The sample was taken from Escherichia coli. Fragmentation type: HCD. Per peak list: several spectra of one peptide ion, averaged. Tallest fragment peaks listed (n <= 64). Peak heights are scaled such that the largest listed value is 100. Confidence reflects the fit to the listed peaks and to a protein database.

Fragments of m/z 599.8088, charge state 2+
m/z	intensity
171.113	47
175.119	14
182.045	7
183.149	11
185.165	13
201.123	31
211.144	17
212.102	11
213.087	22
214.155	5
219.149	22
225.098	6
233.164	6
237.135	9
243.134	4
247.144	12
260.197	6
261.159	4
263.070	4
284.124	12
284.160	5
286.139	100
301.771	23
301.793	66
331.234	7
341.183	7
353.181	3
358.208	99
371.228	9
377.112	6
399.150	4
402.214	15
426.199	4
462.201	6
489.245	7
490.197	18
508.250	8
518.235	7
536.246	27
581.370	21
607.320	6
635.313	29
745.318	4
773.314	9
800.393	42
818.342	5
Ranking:
1. GIDIPDVSHVF - 99%
Mods: none; Theoretical neutral mass: 1197.6030 Da; Share of listed intensity explained: 35%; Bonds covered: 5 of 10; Order taken from the database: G1-I2, P5-V7, H9-F11
Peak identities:
mz,ion
171.11,b2+
247.14,y2-H2O+
286.14,b3+
402.21,y3+
489.25,y4+
536.25,internal PDVSH
635.31,internal PDVSHV
800.39,y7+